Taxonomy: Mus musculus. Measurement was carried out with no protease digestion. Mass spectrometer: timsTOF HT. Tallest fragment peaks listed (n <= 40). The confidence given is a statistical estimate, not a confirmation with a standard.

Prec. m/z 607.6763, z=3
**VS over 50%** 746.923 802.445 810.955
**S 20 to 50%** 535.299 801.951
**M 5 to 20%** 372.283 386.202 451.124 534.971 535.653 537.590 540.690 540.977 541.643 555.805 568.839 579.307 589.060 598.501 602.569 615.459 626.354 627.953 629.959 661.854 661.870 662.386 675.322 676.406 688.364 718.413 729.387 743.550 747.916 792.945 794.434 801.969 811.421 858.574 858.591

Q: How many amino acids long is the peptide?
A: The peptide is 16 residues long.

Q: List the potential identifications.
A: TVQGIADDYDKKKLVK (0.99)

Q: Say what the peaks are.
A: 372.283 is y6²⁺ | 386.202 is b4 | 568.839 is y9²⁺ | 615.459 is y5 | 626.354 is y10²⁺ | 661.870 is y11²⁺ | 718.413 is y12²⁺ | 743.550 is y6 | 746.923 is y13²⁺ | 801.951 is y14-H2O²⁺ | 802.445 is y14-NH3²⁺ | 810.955 is y14²⁺ | 858.574 is y7

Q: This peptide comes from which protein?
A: Eukaryotic translation initiation factor 1b (Eif1b, Q9CXU9), residues 46 to 61 (other genes whose proteins hold it: 1).

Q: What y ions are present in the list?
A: y5, y6, y7, y9, y10, y11, y12, y13 and y14.